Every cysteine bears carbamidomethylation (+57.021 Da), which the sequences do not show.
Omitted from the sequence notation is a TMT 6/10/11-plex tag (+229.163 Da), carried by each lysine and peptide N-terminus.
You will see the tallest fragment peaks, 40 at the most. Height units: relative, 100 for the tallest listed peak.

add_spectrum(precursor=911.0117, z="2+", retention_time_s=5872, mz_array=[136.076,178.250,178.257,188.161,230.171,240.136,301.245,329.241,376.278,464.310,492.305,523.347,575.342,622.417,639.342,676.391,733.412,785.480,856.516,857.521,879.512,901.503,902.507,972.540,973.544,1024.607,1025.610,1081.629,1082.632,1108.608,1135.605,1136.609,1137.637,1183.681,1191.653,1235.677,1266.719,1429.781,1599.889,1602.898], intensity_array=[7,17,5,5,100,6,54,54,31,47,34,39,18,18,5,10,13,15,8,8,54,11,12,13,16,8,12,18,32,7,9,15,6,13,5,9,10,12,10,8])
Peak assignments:
mz,ion
376.278,y1 +K
523.347,y2 +F
622.417,y3 +V
785.480,y4 +Y
856.516,y5 +A
1024.607,y7 +PA
1081.629,y8 +G
329.241,b1 +V
492.305,b2 +Y
639.342,b3 +M[+15.9949]
575.342,b3-CH4SO
676.391,b4-CH4SO
733.412,b5-CH4SO
901.503,b7-CH4SO
972.540,b8-CH4SO
1135.605,b9-CH4SO
301.245,a1
464.310,a2
240.136,int. PAA
136.076,imm(Y)
230.171,tag ion
857.521,y5 M+1
902.507,b7-CH4SO M+1
973.544,b8-CH4SO M+1
Peptide candidates:
1) VYM[+15.9949]TGPAAYVFK - 0.99
Mods: oxidation on M3
Molecular formula: C81[13C]8H135N15[15N]2O21S
Monoisotopic mass: 1819.9948 Da
Precursor mass error: +7.7 ppm
Matched intensity: 72%
Backbone bonds with an ion: 10 of 11
Taxon: Desulfitobacterium hafniense
Observed mass: 1820.009 Da
Residues the ladder does not order: P6-A7

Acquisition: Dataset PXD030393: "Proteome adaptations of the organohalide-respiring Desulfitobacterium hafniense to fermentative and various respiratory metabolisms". In terms of species, the sample is from Desulfitobacterium hafniense DCB-2. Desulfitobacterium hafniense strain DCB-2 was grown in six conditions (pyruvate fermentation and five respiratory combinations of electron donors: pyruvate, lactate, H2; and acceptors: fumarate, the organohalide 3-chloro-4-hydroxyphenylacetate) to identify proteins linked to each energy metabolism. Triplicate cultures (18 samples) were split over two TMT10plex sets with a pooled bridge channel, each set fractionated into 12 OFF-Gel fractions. The sample: strain: DCB-2; material: cells; extract: OFF-Gel peptide fraction; fraction: 12. Proteolysis: trypsin. Recorded with HCD fragmentation (instrument: Orbitrap Fusion Lumos).